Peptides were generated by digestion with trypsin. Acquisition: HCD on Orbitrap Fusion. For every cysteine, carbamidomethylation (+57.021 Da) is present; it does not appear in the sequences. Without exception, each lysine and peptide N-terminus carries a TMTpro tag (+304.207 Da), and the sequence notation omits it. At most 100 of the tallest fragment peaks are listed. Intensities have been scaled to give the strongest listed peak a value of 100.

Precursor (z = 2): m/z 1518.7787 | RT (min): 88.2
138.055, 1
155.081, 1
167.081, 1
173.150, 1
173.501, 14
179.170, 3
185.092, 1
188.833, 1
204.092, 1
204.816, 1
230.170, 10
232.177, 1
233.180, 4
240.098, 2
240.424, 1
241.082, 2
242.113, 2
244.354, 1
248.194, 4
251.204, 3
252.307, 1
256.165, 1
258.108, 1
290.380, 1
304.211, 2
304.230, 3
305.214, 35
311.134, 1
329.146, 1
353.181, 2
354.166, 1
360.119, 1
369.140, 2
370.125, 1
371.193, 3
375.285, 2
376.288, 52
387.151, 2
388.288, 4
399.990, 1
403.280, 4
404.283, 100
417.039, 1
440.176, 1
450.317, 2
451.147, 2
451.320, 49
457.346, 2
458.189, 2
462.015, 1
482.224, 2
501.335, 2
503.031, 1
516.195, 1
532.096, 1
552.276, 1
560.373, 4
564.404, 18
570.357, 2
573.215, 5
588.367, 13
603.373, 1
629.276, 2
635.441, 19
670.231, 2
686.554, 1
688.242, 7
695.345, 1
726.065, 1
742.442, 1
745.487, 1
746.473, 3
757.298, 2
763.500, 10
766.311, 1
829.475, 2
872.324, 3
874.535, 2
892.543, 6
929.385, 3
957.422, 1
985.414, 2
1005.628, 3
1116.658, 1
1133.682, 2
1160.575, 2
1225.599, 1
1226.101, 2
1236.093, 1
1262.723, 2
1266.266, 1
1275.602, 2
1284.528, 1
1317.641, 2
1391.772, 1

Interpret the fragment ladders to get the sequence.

Taking the precursor at m/z 1518.7787 with its charge of 2+, we get a neutral mass of 3035.543 Da.

y series from the C-terminal end, starting value H2O + H+ (19.018):
y1 451.320: +432.302 = K(+304.21)
y2 564.404: +113.084 = L/I
y3 635.441: +71.037 = A
y4 763.500: +128.059 = Q
y5 892.543: +129.043 = E
y6 1005.628: +113.085 = L/I
y7 1133.682: +128.054 = Q
y8 1262.723: +129.041 = E
y9 1391.772: +129.049 = E
Step from the last y ion to MH+: 1644.78 = unidentified residues

b series, N-terminal end first, starting from the mass of a proton (1.007):
b1 404.283: +403.276 = V with the terminal +304.21
b2 501.335: +97.052 = P
b3 588.367: +87.032 = S
b5 742.442: +154.075 = a gap consistent with G + P
b6 829.475: +87.033 = S
b(n) 1160.575: +331.100 = unidentified residues
b(n) 1275.602: +115.027 = D

The complement of y 1391.772 lies 370.18 from b 1275.602: unidentified residues

Putting the steps together: VPS{154.075}S{331.100}D{370.18}EEQLEQALK. This is not a full sequence. Leu and Ile weigh the same, so both are written L.

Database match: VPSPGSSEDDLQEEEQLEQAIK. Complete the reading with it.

154.075: PG, 154.074 by calculation
331.100: SED, 331.102 by calculation
370.18: LQE, 370.185 by calculation
Calculated mass 3035.543 Da; observed 3035.543 Da.

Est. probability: 99%
Ions assigned: y1+ = 451.320, y2+ = 564.404, y3+ = 635.441, y4+ = 763.500, y5+ = 892.543, y6+ = 1005.628, y7+ = 1133.682, y8+ = 1262.723, y9+ = 1391.772, b1+ = 404.283, b2+ = 501.335, b3+ = 588.367, b5+ = 742.442, b6+ = 829.475, b9+ = 1160.575, b10+ = 1275.602, y4-H2O+ = 745.487, y4-NH3+ = 746.473, y5-H2O+ = 874.535, y7-NH3+ = 1116.658, b3-H2O+ = 570.357, a1+ = 376.288, a3+ = 560.373, PG internal = 155.081, PS-H2O internal = 167.081, PS internal = 185.092, QE-H2O internal = 240.098, SPG internal = 242.113, QE internal = 258.108, EQA-H2O internal = 311.134, EQA internal = 329.146, LQE-H2O internal = 353.181, QEE-H2O internal = 369.140, LQE internal = 371.193, QEE internal = 387.151, PGSSE internal = 458.189, QEEE internal = 516.195, PGSSED internal = 573.215, cleaved tag = 305.214